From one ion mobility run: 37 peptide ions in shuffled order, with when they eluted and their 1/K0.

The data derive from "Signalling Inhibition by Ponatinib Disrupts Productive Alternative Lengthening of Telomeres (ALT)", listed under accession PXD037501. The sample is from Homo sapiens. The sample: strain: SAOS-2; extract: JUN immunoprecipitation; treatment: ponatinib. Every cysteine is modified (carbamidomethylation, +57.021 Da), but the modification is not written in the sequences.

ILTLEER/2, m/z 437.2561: 28.0 min, 1/K0 0.781
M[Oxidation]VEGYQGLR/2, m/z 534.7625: 21.2 min, 1/K0 0.807
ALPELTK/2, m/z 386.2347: 25.7 min, 1/K0 0.712
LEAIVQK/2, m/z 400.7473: 18.4 min, 1/K0 0.726
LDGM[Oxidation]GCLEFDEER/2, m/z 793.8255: 40.7 min, 1/K0 0.956
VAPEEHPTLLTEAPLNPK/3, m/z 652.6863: 47.5 min, 1/K0 0.857
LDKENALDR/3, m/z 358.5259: 12.4 min, 1/K0 0.693
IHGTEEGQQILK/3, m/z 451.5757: 19.4 min, 1/K0 0.720
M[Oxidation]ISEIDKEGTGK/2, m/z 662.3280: 13.0 min, 1/K0 0.883
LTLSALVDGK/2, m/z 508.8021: 56.3 min, 1/K0 0.807
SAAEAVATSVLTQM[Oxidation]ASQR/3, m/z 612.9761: 48.6 min, 1/K0 0.833
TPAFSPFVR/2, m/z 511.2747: 47.8 min, 1/K0 0.804
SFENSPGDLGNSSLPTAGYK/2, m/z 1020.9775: 50.6 min, 1/K0 1.077
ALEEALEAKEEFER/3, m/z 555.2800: 42.5 min, 1/K0 0.811
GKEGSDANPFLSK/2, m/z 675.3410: 20.9 min, 1/K0 0.909
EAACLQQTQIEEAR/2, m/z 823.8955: 28.0 min, 1/K0 0.998
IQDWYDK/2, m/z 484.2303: 25.7 min, 1/K0 0.763
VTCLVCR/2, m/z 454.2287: 17.3 min, 1/K0 0.754
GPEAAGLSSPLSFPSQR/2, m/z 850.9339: 58.5 min, 1/K0 1.017
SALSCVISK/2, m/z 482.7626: 27.4 min, 1/K0 0.802
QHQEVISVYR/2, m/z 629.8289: 20.6 min, 1/K0 0.886
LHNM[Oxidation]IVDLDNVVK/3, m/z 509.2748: 47.1 min, 1/K0 0.735
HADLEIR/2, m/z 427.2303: 13.6 min, 1/K0 0.772
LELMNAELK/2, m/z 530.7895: 47.1 min, 1/K0 0.851
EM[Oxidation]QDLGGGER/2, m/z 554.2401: 10.9 min, 1/K0 0.778
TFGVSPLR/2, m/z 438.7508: 34.4 min, 1/K0 0.761
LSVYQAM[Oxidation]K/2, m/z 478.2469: 19.0 min, 1/K0 0.764
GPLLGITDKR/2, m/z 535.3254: 26.5 min, 1/K0 0.829
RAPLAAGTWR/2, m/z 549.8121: 20.9 min, 1/K0 0.832
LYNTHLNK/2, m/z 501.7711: 11.9 min, 1/K0 0.815
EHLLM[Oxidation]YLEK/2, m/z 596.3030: 37.7 min, 1/K0 0.890
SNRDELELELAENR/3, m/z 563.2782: 37.8 min, 1/K0 0.795
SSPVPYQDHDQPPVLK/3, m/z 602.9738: 34.0 min, 1/K0 0.796
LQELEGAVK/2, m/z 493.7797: 24.1 min, 1/K0 0.794
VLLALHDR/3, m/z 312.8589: 24.5 min, 1/K0 0.688
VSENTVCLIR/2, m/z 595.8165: 33.8 min, 1/K0 0.847
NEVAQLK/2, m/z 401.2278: 12.5 min, 1/K0 0.739